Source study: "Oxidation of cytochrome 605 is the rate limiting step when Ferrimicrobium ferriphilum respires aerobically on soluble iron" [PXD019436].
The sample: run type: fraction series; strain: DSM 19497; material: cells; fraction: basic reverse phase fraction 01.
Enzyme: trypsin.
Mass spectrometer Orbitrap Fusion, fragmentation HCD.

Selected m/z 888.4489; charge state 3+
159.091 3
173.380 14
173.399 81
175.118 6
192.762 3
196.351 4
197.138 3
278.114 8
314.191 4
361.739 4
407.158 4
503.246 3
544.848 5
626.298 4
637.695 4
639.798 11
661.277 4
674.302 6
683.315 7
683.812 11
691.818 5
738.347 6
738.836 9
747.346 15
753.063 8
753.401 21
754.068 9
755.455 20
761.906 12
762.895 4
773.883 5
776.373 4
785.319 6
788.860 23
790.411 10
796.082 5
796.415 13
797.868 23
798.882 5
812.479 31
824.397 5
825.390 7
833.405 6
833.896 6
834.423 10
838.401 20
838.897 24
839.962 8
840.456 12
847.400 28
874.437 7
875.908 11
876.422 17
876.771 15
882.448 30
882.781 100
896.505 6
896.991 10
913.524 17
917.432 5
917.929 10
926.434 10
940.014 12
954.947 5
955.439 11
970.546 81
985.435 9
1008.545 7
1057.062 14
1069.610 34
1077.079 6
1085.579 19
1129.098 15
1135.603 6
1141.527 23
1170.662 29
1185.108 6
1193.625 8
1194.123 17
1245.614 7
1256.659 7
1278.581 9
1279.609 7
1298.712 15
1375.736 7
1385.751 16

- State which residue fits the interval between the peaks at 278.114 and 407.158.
  Observed 129.044, residue mass 129.043, matched to glutamate (E).

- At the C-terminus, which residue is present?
  That is arginine (R).

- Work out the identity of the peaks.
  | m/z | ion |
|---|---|
| 175.12 | y1+ |
| 755.46 | y6+ |
| 812.48 | y7+ |
| 913.52 | y8+ |
| 970.55 | y9+ |
| 1069.61 | y10+ |
| 1170.66 | y11+ |
| 1298.71 | y12+ |
| 1385.75 | y13+ |
| 761.91 | y14++ |
| 839.96 | y16++ |
| 896.51 | y17++ |
| 940.01 | y18++ |
| 1008.55 | y19++ |
| 1057.06 | y20++ |
| 1085.58 | y21++ |
| 1129.10 | y22++ |
| 753.06 | y22+++ |
| 1193.63 | y23++ |
| 796.08 | y23+++ |
| 278.11 | b2+ |
| 407.16 | b3+ |
| 785.32 | b7+ |
| 985.44 | b9+ |
| 1141.53 | b11+ |
| 1278.58 | b12+ |
| 639.80 | b12++ |
| 683.32 | b13++ |
| 747.35 | b14++ |
| 797.87 | b15++ |
| 847.40 | b16++ |
| 875.91 | b17++ |
| 926.43 | b18++ |
| 954.95 | b19++ |
| 753.40 | y14-NH3++ |
| 1077.08 | y21-NH3++ |
| 1185.11 | y23-NH3++ |
| 674.30 | b13-H2O++ |
| 738.35 | b14-H2O++ |
| 738.84 | b14-NH3++ |
| 788.86 | b15-H2O++ |
| 838.40 | b16-H2O++ |
| 838.90 | b16-NH3++ |
| 917.43 | b18-H2O++ |
| 917.93 | b18-NH3++ |
| 882.45 | p-H2O+++ |
| 882.78 | p-NH3+++ |
| 159.09 | immonium W |
| 683.81 | b13++ isotope |
| 796.42 | y23+++ isotope |
| 1194.12 | y23++ isotope |

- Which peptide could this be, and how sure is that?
  #1 YNESGPHSLGVHSQTVGTGPAWILR (confidence 99%)